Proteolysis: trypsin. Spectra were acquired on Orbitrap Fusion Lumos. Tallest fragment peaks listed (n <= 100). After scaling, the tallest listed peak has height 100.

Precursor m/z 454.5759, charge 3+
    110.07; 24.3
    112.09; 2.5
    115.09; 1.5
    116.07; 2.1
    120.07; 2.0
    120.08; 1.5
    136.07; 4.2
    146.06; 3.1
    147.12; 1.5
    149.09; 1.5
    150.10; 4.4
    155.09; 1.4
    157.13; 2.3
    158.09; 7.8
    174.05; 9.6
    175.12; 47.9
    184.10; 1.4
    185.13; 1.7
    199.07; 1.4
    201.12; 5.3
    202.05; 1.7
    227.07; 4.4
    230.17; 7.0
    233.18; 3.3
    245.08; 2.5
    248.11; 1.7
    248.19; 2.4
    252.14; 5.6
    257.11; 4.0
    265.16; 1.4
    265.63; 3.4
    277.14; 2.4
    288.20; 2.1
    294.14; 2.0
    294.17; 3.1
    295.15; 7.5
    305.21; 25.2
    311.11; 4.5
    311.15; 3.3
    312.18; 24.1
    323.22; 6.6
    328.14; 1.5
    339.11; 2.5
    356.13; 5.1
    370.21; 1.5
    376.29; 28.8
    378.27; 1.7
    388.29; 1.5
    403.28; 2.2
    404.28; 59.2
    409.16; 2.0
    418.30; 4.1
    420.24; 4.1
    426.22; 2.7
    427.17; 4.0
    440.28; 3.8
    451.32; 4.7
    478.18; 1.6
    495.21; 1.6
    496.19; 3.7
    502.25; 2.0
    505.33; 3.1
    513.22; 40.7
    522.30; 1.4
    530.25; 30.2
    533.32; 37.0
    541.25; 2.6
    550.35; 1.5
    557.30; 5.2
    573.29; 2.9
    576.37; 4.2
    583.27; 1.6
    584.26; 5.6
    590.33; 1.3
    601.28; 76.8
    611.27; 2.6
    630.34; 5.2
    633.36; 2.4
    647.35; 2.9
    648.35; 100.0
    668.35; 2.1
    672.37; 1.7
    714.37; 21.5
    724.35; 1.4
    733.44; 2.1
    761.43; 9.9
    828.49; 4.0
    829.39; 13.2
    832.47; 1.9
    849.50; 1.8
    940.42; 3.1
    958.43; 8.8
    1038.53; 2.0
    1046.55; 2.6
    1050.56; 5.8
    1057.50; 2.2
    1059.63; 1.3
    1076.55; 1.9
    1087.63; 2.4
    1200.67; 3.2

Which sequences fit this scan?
{"[+304.2071]-VEDLAW[+31.9898]HR": "strong"}

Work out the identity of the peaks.
Imm-H 110.07 | Imm-R-NH3 112.09 | int. LA-CO 157.13 | y1-NH3 158.09 | y1 175.12 | int. LA 185.13 | int. ED-H2O 227.07 | int. ED 245.08 | y3-NH3^2 257.11 | y3^2 265.63 | y2-H2O 294.17 | y2-NH3 295.15 | whole tag 305.21 | y2 312.18 | int. W[+31.9898]H-CO 328.14 | int. W[+31.9898]H 356.13 | a1 376.29 | b1 404.28 | int. AW[+31.9898]H 427.17 | a2 505.33 | y3-NH3 513.22 | y3 530.25 | b2 533.32 | y4-H2O 583.27 | y4-NH3 584.26 | y4 601.28 | b3-H2O 630.34 | b3 648.35 | y5 714.37 | a4 733.44 | b4 761.43 | y6 829.39 | b5 832.47 | y7-H2O 940.42 | y7 958.43